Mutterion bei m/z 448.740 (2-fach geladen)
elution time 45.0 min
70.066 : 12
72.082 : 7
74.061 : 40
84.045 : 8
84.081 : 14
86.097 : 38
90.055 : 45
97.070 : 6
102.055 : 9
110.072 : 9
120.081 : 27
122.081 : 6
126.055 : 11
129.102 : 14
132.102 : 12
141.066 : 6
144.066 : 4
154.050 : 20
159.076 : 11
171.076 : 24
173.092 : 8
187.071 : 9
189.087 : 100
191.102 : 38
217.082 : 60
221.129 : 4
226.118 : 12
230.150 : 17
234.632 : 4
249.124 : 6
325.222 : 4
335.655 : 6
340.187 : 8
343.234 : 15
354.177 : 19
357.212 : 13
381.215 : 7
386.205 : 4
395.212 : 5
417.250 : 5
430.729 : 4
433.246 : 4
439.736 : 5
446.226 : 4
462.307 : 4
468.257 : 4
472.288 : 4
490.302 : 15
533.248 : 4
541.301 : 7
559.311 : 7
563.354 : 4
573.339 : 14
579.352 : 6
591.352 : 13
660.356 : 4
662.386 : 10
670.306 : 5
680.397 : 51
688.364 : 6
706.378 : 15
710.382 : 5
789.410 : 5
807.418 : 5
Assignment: SETKIFTA
How sure: 99%
Next best: n/a
Mods: none | Chemical formula: C40H65N9O14 | Calculated mass: 895.4651 Da | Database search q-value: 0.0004 | Protein: Ubiquitin-associated protein 2-like (UBAP2L, Q14157) | Protein positions: 254-261 | Organism: Homo sapiens | Order not fixed by the main ion series: S1-E2
Peaks accounted for: 189.087 a2 | 217.082 b2 | 680.397 y6 | 90.055 y1 | 74.061 immonium T | 86.097 immonium L/I | 191.102 y2 | 120.081 immonium F | 230.150 int. TK | 490.302 int. TKIF | 343.234 int. TKI | 706.378 b6 | 84.081 immonium K-NH3 | 662.386 y6-H2O | 102.055 immonium E | 173.092 y2-H2O | 84.045 immonium E-H2O | 559.311 b5 | 541.301 b5-H2O | 579.352 y5 | 249.124 int. FT | 688.364 b6-H2O | 789.410 b7-H2O | 395.212 b7-H2O++ | 439.736 parent-H2O++ | 807.418 b7 | 325.222 int. TKI-H2O | 446.226 b4 | 221.129 int. FT-CO | 433.246 y4-H2O

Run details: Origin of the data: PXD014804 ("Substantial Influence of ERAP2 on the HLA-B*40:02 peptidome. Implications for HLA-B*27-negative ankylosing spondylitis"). The origin of the sample is Homo sapiens. Sample details: strain: HMy2.C1R transfected with HLA-B*40:02; material: B lymphoblastoid cells; extract: HLA class I-bound peptides (W6/32 immunoaffinity, acid elution). No protease digestion was performed before the peptides were measured. MS instrument: Q Exactive | fragmentation: HCD.